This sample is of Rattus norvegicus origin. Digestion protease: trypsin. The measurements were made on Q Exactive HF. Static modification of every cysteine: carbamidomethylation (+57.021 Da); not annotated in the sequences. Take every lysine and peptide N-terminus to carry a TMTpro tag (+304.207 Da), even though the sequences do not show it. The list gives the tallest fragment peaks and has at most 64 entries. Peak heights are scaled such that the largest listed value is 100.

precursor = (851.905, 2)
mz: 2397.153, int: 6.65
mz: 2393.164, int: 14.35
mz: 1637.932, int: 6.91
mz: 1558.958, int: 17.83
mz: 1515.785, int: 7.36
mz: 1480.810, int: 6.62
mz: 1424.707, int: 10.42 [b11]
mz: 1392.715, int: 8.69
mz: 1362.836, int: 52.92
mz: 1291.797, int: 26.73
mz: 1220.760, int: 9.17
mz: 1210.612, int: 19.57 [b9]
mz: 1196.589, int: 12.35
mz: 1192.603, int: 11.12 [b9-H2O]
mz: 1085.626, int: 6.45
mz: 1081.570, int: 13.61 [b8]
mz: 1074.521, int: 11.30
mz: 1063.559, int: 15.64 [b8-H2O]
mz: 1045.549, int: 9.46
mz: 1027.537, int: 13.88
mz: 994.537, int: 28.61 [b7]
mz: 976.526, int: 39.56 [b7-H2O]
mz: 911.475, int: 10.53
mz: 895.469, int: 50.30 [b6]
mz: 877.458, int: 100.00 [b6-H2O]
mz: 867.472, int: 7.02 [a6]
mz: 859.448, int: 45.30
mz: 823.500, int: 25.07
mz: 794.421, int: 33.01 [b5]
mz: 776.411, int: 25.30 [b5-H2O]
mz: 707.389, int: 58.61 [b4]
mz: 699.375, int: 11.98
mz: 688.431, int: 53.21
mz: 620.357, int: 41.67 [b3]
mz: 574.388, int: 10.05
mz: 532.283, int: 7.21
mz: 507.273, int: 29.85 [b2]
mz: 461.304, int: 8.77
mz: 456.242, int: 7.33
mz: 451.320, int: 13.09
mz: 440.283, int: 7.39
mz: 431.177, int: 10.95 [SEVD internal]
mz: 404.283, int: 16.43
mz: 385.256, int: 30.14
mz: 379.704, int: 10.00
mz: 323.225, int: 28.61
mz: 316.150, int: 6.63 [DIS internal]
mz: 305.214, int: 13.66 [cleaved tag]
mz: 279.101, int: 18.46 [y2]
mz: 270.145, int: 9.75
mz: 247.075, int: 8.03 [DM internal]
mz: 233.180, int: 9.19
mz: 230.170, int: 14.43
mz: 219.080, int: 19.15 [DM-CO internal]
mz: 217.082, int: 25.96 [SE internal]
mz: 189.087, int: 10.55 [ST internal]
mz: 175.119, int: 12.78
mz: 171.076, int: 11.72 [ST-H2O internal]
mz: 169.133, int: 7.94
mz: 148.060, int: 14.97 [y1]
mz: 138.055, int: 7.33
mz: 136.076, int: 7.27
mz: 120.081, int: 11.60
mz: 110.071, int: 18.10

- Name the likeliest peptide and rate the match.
  SDISSTVSEVDME
Estimated probability: 0.99

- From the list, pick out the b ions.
  b2, b3, b4, b5, b6, b7, b8, b9 and b11.

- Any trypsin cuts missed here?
  Zero missed sites.